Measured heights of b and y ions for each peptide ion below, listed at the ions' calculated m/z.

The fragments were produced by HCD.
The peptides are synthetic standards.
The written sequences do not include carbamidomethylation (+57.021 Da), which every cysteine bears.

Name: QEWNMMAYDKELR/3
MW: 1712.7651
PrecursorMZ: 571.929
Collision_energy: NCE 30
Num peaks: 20
175.119 20 y1
258.108 18 b2
273.174 13 y4 2+
288.203 55 y2
330.687 12 y5 2+
412.219 40 y6 2+
417.246 23 y3
447.738 55 y7 2+
513.258 75 y8 2+
545.341 49 y4
578.778 54 y9 2+
635.800 89 y10 2+
660.367 69 y5
689.271 5 b5
728.839 61 y11 2+
793.361 12 y12 2+
823.431 76 y6
894.468 100 y7
1025.508 48 y8
1156.549 14 y9

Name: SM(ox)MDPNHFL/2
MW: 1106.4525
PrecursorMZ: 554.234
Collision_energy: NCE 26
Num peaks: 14
132.102 10 y1
235.075 94 b2
279.170 11 y2
366.115 11 b3
415.152 8 b7 2+
416.229 13 y3
481.142 27 b4
488.686 17 b8 2+
510.717 10 y8 2+
530.272 7 y4
627.325 84 y5
742.352 36 y6
829.297 9 b7
873.392 100 y7

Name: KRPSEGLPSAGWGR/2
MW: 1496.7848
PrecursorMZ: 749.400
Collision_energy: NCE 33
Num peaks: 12
175.119 30 y1
285.203 31 b2
598.331 13 b5
607.302 10 y12 2+
655.352 7 b6
685.352 36 y13 2+
730.363 16 y7
768.436 13 b7
900.469 15 y9
1080.580 11 b11
1213.596 100 y12
1323.680 9 b13

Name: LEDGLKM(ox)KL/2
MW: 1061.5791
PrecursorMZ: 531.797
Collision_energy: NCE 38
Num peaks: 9
132.102 96 y1
243.134 100 b2
260.197 35 y2
353.220 15 y6 2+
407.232 29 y3
415.182 17 b4
535.327 25 y4
705.433 23 y6
820.460 48 y7

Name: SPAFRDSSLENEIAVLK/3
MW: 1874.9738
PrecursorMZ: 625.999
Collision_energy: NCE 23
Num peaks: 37
147.113 19 y1
185.092 35 b2
256.129 16 b3
260.197 32 y2
336.718 2 y6 2+
337.666 5 b6 2+
359.265 14 y3
381.182 10 b7 2+
393.740 13 y7 2+
424.698 19 b8 2+
430.302 37 y4
458.261 14 y8 2+
481.241 36 b9 2+
514.803 10 y9 2+
543.386 48 y5
545.762 65 b10 2+
602.783 22 b11 2+
667.305 41 b12 2+
672.429 30 y6
674.326 3 b6
723.847 10 b13 2+
737.399 9 y13 2+
759.365 16 b14 2+
761.358 8 b7
786.472 85 y7
808.899 10 b15 2+
810.933 38 y14 2+
846.452 100 y15 2+
848.390 43 b8
865.441 4 b16 2+
894.978 7 y16 2+
915.515 54 y8
961.474 29 b9
1028.599 6 y9
1090.516 17 b10
1115.631 3 y10
1333.602 2 b12